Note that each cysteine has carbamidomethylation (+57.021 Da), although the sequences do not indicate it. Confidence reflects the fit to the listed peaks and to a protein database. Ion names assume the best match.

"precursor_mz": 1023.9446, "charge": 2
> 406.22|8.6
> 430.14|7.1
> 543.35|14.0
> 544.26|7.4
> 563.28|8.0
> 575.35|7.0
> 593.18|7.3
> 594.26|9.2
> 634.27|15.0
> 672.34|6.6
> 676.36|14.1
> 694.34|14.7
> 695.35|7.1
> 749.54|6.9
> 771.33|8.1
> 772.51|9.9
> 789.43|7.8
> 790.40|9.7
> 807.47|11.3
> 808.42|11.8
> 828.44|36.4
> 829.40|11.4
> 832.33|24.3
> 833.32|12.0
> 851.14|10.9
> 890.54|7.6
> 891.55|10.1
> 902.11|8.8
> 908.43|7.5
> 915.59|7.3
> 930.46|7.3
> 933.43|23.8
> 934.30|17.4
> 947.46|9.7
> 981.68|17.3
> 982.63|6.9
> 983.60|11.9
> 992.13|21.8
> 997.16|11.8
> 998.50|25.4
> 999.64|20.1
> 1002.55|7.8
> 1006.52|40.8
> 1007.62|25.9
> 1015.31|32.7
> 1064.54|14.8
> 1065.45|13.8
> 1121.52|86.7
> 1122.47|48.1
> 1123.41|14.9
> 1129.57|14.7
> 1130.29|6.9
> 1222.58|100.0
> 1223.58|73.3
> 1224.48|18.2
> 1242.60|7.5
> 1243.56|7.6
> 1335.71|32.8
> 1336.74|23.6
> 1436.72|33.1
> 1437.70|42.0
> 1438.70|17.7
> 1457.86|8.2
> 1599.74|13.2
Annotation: 406.22 [y3] | 543.35 [y4] | 672.34 [y5] | 832.33 [y6] | 933.43 [y7] | 1064.54 [y8] | 1121.52 [y9] | 1222.58 [y10] | 1335.71 [y11] | 1436.72 [y12] | 1599.74 [y13] | 851.14 [y14(2+)] | 983.60 [b9] | 915.59 [y7-H2O] | 430.14 [b4-H2O] | 593.18 [b5-H2O] | 594.26 [b5-NH3] | 694.34 [b6-H2O] | 807.47 [b7-H2O] | 808.42 [b7-NH3] | 908.43 [b8-H2O] | 1015.31 [precursor-H2O(2+)] | 833.32 [y6 M+1] | 934.30 [y7 M+1] | 1122.47 [y9 M+1] | 1223.58 [y10 M+1] | 1336.74 [y11 M+1]
Sequence: MNTTYTITGMTCEHCVK
Posterior probability: 99%
PTMs: only the fixed ones | Precursor mass error: +3.3 ppm | Explained intensity: 56% | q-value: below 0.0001 | Order not fixed by the main ion series: M1-T3, C15-K17

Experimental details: Organism of origin: Cutibacterium granulosum DSM 20700. The protease used was trypsin. Setup: Orbitrap Fusion Lumos, CID. MS2 resolution: low (0.5 m/z tolerance).